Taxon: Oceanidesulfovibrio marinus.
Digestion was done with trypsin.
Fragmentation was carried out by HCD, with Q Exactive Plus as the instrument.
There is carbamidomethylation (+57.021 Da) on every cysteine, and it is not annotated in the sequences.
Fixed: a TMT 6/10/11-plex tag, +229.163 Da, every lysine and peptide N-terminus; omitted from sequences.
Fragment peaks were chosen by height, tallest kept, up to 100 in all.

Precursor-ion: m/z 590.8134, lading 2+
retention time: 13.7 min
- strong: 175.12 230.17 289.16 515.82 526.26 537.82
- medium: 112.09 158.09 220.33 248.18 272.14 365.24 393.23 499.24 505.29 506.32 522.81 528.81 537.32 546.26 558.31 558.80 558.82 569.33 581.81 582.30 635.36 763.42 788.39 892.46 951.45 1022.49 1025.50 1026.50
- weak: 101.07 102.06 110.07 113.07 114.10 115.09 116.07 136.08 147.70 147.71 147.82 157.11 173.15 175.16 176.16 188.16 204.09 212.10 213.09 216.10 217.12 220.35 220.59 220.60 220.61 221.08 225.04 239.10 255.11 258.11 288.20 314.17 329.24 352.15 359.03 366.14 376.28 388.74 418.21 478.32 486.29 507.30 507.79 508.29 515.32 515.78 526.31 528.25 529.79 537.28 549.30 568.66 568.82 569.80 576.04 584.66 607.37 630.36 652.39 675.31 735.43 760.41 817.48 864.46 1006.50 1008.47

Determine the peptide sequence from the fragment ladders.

Precursor m/z 590.8134 at 2+ works out to 1179.612 Da neutral mass.

Series: y; read from: C-terminus; start: water plus a proton (19.018):
y1 175.12: +156.10 = R
y2 289.16: +114.04 = N
y3 418.21: +129.05 = E
y4 546.26: +128.05 = Q
y5 675.31: +129.05 = E
y6 788.39: +113.08 = L/I
Step from the final y ion to the whole peptide (MH+): 392.23 = Y with the terminal +229.16

Stepping through the b ions from the N-terminus, beginning from a proton (1.007):
b1 393.23: +392.22 = Y with the terminal +229.16
b2 506.32: +113.09 = L/I
b3 635.36: +129.04 = E
b4 763.42: +128.06 = Q
b5 892.46: +129.04 = E
b6 1006.50: +114.04 = N
Spacing between the final b ion and MH+ minus water: 156.11 = R

Matched to YIEQENR, 1179.609 Da calc. The steps do not tell L from I, so the letters chosen there are not shown by the ladders.

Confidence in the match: very strong, 99%
Labelled peaks:
  101.07 immonium Q
  102.06 immonium E
  112.09 immonium R-NH3
  136.08 immonium Y
  157.11 y1-H2O
  158.09 y1-NH3
  175.12 y1
  230.17 whole tag
  272.14 y2-NH3
  289.16 y2
  365.24 a1
  393.23 b1
  418.21 y3
  478.32 a2
  506.32 b2
  528.25 y4-H2O
  546.26 y4
  581.81 precursor-H2O++
  582.30 precursor-NH3++
  607.37 a3
  635.36 b3
  675.31 y5
  735.43 a4
  763.42 b4
  788.39 y6
  864.46 a5
  892.46 b5
  1006.50 b6